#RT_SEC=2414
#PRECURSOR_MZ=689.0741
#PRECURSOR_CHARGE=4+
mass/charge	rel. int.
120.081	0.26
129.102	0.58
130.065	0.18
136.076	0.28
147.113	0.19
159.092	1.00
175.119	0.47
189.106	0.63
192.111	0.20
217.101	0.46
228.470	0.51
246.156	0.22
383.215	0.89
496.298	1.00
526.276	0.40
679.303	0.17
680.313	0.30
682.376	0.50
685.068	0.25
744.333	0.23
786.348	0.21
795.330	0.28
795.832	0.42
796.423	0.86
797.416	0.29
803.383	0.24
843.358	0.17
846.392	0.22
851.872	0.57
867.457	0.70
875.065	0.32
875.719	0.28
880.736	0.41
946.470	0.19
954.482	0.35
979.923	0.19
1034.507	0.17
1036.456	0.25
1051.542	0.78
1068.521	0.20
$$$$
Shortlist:
#1 ICEGSEDKERPDQTNPSANWLHAR: 99%
Molecular formula: C114H177N37O41S | Cleavages seen: 14 of 23 | From protein: Homeobox protein Hox-B9 (HOXB9, P17482) | Residues: 160-183 | Taxon: Homo sapiens | Measured neutral mass: 2752.267 Da | Residues whose order the peaks leave open: G4-K8, E9-Q13, T14-N15
Labelled peaks: [(159.092, "immonium W"), (175.119, "y1"), (189.106, "a2"), (192.111, "y3²⁺"), (217.101, "b2"), (246.156, "y2"), (383.215, "y3"), (496.298, "y4"), (526.276, "y9²⁺"), (682.376, "y5"), (744.333, "b13²⁺"), (786.348, "b14-NH3²⁺"), (796.423, "y6"), (803.383, "y21³⁺"), (843.358, "b15-NH3²⁺"), (846.392, "y22³⁺"), (851.872, "b15²⁺"), (867.457, "y7"), (880.736, "y23³⁺"), (946.470, "y16²⁺"), (954.482, "y8"), (1034.507, "y9-NH3"), (1036.456, "b19²⁺"), (1051.542, "y9")]

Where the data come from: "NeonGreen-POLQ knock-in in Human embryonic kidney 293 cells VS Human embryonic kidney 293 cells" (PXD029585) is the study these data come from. Derived from Homo sapiens. Recorded for this sample: strain: HEK-293T; material: nuclear extract; extract: mNeonGreen-Trap immunoprecipitation. Enzyme: trypsin. Peptides were fragmented with HCD and the spectra were recorded on Orbitrap Exploris 480.